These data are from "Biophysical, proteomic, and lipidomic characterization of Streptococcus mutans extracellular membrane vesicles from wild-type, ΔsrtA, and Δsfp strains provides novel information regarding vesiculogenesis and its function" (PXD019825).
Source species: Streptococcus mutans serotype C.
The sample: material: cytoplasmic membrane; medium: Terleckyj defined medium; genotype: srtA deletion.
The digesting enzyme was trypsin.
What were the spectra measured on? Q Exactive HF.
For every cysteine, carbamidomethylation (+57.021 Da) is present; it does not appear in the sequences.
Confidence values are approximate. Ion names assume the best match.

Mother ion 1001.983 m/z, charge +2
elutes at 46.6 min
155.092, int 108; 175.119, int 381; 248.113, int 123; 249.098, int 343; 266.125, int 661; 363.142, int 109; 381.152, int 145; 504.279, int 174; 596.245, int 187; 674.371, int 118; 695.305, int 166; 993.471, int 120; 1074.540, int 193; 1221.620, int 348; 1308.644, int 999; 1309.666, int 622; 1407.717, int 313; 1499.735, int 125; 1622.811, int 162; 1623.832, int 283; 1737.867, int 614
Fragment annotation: 175.119: y1; 248.113: b2-H2O; 249.098: b2-NH3; 266.125: b2; 363.142: b3-H2O; 381.152: b3; 504.279: y4; 596.245: b5; 674.371: y6; 695.305: b6; 993.471: parent-NH3 2+; 1074.540: y10; 1221.620: y11; 1308.644: y12; 1407.717: y13; 1622.811: y15; 1737.867: y16
Proposed sequence: HQDTNVSFGTNQAVLTDR (99%)
PTMs: none
Calculated mass: 2001.9504 Da
Protein match: Penicillin-binding protein PBP1A (pbp1a, A0AAX1K0V0)
Protein's organism: Streptococcus mutans
Precursor neutral mass: 2001.951 Da